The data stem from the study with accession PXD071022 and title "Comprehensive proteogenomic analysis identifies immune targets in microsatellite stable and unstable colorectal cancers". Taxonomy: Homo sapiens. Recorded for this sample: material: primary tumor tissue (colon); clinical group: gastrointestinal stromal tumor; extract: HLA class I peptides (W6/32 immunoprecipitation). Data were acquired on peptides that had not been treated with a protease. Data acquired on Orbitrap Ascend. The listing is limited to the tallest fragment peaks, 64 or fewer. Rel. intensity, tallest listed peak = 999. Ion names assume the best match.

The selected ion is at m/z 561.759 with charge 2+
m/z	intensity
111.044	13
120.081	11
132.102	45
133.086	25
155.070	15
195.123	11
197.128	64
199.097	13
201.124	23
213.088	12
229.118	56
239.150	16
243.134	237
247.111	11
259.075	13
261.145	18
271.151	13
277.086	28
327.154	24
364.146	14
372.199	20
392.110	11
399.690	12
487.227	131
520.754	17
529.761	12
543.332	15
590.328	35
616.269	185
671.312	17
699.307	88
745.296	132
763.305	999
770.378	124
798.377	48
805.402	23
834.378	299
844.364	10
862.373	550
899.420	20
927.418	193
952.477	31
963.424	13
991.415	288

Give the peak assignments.
132.102: y1 +L
261.145: y2 +E
271.151: b2 +RN
372.199: b3 +T
487.227: b4 +D
616.269: b5 +E
763.305: b6 +M(+15.99)
862.373: b7 +V
991.415: b8 +E
243.134: y2-H2O
699.307: b6-CH4SO
745.296: b6-H2O
798.377: b7-CH4SO
844.364: b7-H2O
927.418: b8-CH4SO
834.378: a7
963.424: a8
529.761: parent-CH4SO(2+)
201.124: int VE-CO
229.118: int VE
247.111: int M(+15.99)V
259.075: int EM(+15.99)-H2O
277.086: int EM(+15.99)
392.110: int DEM(+15.99)

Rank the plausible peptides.
RNTDEM(+15.99)VEL, probability 0.99

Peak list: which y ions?
y1 and y2.

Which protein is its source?
Heterogeneous nuclear ribonucleoprotein K (HNRNPK, P61978), residues 37 to 45.

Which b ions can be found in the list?
b2, b3, b4, b5, b6, b7 and b8.

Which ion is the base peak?
Peak m/z 763.305 -> b6: the first 6 residues (RNTDEM), charge 1+.